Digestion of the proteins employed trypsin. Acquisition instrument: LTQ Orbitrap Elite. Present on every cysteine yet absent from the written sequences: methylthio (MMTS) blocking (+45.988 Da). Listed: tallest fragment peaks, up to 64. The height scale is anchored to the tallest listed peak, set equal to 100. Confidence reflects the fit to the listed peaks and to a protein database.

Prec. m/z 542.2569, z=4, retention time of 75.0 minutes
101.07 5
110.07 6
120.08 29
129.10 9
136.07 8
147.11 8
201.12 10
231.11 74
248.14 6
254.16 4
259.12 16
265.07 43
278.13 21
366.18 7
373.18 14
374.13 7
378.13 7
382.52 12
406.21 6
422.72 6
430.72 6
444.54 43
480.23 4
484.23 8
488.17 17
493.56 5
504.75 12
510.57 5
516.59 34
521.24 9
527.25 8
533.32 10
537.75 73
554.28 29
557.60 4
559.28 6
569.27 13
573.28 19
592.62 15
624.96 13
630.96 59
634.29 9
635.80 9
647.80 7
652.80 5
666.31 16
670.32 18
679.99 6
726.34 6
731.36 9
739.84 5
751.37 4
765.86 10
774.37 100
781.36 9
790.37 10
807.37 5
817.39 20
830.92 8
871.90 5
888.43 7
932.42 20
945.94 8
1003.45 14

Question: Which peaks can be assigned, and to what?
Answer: y1 +K 147.11, y3 +QM 406.21, y4 +Y 569.27, y5 +T 670.32, y6 +F 817.39, y7 +D 932.42, y8 +A 1003.45, y11(2+) +PGH 647.80, y12(3+) +R 484.23, y13(2+) +P 774.37, y13(3+) 516.59, y14(2+) +I 830.92, y14(3+) 554.28, y15(2+) +D 888.43, y15(3+) 592.62, y16(2+) +D 945.94, y16(3+) 630.96, y17(3+) +F 679.99, y1-H2O 129.10, y13-NH3(2+) 765.86, b3-NH3 374.13, b4-H2O 488.17, b9-H2O(2+) 504.75, b10-H2O(2+) 573.28, b12-H2O(2+) 666.31, b13-H2O(2+) 739.84, b14-H2O(2+) 790.37, b15-H2O(2+) 871.90, a1 101.07, a2 248.14, int PR 254.16, int FDD 378.13, H immonium 110.07, F immonium 120.08, Y immonium 136.07

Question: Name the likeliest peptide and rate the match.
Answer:
1. QFDDIPRPGHADFTYQMK (99%)

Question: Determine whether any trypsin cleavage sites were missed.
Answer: The peptide contains none.

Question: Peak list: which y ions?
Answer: y1, y3, y4, y5, y6, y7, y8, y11, y12, y13, y14, y15, y16 and y17.

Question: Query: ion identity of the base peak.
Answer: That peak, m/z 774.37, is y13(2+): the last 13 residues (PRPGHADFTYQMK), charge 2+.